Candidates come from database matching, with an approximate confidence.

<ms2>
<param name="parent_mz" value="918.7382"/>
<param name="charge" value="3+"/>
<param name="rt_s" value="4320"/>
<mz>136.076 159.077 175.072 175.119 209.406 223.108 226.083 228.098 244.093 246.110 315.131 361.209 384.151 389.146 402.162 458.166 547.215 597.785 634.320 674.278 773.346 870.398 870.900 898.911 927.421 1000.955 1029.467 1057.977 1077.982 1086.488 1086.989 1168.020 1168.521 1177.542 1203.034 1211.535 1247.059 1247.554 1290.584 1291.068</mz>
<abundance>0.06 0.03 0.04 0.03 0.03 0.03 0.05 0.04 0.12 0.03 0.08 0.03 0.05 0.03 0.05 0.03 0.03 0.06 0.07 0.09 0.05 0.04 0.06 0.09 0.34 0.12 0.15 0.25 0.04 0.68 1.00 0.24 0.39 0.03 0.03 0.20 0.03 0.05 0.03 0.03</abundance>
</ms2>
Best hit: SSSASYGGGFGGGSC(+57.02)QLGGGRGVSTC(+57.02)STR
Certainty: 90%
Other candidates: -
Calculated monoisotopic mass: 2753.1882 Da
Mass error: +1.7 ppm
Explained intensity: 88%
Species: Homo sapiens
Precursor neutral mass: 2753.193 Da
Annotated peaks: Y immonium (136.08), internal SA (159.08), b2 (175.07), y1 (175.12), internal SSA-H2O (228.10), b3-H2O (244.09), internal SSA (246.11), b4-H2O (315.13), b5-H2O (402.16), y12 2+ (597.79), y17 2+ (870.40), y17 2+ M+1 (870.90), y18 2+ (898.91), y19 2+ (927.42), y20 2+ (1000.96), y21 2+ (1029.47), y22 2+ (1057.98), y23-NH3 2+ (1077.98), y23 2+ (1086.49), y23 2+ M+1 (1086.99), y24 2+ (1168.02), y24 2+ M+1 (1168.52), y12-NH3 (1177.54), y25 2+ (1211.54), y26 2+ (1247.06), y26 2+ M+1 (1247.55)

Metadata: organism=Homo sapiens. Fragmentation was carried out by HCD.